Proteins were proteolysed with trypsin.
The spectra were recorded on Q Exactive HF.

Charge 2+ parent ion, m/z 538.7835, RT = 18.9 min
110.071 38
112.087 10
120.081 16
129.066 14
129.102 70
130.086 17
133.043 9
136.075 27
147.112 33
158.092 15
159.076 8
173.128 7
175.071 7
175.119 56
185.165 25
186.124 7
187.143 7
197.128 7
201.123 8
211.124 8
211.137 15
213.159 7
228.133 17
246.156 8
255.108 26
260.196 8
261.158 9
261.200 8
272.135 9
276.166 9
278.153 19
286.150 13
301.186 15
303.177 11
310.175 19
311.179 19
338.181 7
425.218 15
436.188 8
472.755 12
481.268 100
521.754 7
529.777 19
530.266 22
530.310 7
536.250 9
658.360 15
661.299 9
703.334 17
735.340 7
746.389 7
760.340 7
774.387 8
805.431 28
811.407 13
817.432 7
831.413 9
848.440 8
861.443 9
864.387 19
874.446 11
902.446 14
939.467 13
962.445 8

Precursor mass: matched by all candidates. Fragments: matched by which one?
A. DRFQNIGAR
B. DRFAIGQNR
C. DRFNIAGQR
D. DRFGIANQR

A; DRFQNIGAR.

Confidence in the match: high, 99%
Peak assignments: 481.268: y8(2+), 175.119: y1, 805.431: y7, 255.108: b2-NH3, 530.266: parent-NH3(2+), 529.777: parent-H2O(2+), 120.081: Imm-F, 658.360: y6, 158.092: y1-NH3, 902.446: b8, 286.150: y3-NH3, 472.755: y8-NH3(2+), 874.446: a8, 303.177: y3, 112.087: Imm-R-NH3, 272.135: b2, 661.299: b5, 831.413: b7, 774.387: b6, 246.156: y2, 746.389: a6